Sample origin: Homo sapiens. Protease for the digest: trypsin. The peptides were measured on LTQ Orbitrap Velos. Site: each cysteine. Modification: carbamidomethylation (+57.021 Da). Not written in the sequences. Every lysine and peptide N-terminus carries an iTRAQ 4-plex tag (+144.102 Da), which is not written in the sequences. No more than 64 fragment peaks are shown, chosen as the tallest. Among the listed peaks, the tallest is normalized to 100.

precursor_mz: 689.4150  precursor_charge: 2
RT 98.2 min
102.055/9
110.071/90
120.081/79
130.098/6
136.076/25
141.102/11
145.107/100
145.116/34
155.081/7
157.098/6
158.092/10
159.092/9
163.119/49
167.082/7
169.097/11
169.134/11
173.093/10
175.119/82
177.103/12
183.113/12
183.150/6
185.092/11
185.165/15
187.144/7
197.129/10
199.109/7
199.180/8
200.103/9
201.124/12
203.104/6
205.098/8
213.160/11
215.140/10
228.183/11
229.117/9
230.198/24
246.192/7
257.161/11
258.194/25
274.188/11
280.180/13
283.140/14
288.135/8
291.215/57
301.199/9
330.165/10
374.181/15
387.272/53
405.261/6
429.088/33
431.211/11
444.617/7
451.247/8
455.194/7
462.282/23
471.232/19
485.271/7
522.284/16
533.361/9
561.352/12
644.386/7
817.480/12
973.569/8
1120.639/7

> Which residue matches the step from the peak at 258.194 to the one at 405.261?
Measured gap 147.067 versus residue mass 147.068: a match to phenylalanine (F).

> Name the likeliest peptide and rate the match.
IFGVTTLDIVR (firm, 99%)

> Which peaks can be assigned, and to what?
{"y1": 175.119, "y2": 274.188, "y3": 387.272, "y7": 817.480, "y9": 973.569, "y10": 1120.639, "b1": 258.194, "b2": 405.261, "b3": 462.282, "b4": 561.352, "y1-NH3": 158.092, "y2-NH3": 257.161, "y4-NH3": 485.271, "b5-H2O": 644.386, "a1": 230.198, "a4": 533.361, "int. TLD": 330.165, "int. TTLD": 431.211, "F immonium": 120.081}